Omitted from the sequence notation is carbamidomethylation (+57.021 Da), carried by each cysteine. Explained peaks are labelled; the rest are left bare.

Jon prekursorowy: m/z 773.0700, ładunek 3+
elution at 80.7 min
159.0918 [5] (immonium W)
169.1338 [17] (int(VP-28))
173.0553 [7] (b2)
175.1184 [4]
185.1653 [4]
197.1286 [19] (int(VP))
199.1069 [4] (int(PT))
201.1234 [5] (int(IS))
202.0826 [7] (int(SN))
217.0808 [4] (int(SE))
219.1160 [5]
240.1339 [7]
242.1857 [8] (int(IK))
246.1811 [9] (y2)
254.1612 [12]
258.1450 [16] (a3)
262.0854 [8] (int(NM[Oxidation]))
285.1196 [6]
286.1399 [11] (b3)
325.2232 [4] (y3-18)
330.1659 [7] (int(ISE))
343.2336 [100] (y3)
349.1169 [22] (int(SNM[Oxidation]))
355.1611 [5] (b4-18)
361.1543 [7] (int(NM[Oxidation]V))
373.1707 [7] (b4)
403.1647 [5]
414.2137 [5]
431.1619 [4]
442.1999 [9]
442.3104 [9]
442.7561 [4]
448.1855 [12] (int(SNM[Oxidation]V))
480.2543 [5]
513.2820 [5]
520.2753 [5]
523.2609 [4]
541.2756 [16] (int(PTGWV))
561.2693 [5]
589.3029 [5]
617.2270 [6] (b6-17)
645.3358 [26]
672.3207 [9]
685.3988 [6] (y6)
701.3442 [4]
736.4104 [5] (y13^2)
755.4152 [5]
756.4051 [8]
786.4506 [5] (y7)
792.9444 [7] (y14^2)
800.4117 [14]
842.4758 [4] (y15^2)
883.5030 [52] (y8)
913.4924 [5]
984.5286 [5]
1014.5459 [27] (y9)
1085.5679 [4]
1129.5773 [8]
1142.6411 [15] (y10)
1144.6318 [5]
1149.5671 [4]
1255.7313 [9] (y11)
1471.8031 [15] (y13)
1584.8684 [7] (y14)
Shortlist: {"DGISNM[Oxidation]VISEIKMPTGWVPVK": "99%"}
Mods: oxidation on M6
Elemental formula: C103H169N25O31S2
Monoisotopic mass: 2316.1858 Da
Precursor error: +1.0 ppm
Bond coverage: 14 of 20
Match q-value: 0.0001
Protein match: Alpha-2-macroglobulin (DPMN_107739, A0A9D4K7I7)
Protein's organism: Dreissena polymorpha

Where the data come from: The biological source of the sample is Dreissena polymorpha. Cleaved with trypsin. What were the spectra measured on? Q Exactive HF.